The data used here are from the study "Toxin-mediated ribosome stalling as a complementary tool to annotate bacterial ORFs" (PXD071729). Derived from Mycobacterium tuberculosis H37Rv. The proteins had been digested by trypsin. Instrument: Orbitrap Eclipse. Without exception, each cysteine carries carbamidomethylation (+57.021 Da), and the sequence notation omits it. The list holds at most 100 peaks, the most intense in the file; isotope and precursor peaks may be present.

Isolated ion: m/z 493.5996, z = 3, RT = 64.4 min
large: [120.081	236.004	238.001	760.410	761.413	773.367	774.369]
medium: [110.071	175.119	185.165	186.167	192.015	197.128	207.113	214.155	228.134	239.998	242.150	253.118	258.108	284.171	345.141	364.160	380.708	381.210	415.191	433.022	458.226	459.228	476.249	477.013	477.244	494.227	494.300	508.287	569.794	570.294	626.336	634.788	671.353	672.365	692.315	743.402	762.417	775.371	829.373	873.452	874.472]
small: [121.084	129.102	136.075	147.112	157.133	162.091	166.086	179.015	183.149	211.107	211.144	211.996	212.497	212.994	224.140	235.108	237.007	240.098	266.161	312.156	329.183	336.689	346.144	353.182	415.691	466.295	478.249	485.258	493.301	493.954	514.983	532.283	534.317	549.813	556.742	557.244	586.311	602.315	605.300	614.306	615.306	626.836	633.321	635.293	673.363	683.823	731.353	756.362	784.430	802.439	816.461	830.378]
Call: VQLPLVHCGGAATR, 90%
Modified residues: only the fixed ones; Molecular formula: C63H107N21O18S; Intensity explained: 13%; Bonds covered: 7 of 13; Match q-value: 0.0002; From protein: Antitoxin VapB41 (vapB41, P9WJ21); Protein positions: 53-66; Observed mass: 1477.777 Da
Explained peaks: 569.794: y11²⁺, 829.373: y8, 175.119: y1, 415.191: y8²⁺, 692.315: y7, 570.294: y11²⁺ isotope, 228.134: b2, 626.336: y12²⁺, 110.071: imm H, 415.691: y8²⁺ isotope, 211.107: b2-NH3, 626.836: y12²⁺ isotope, 532.283: y6, 830.378: y8 isotope, 602.315: b12²⁺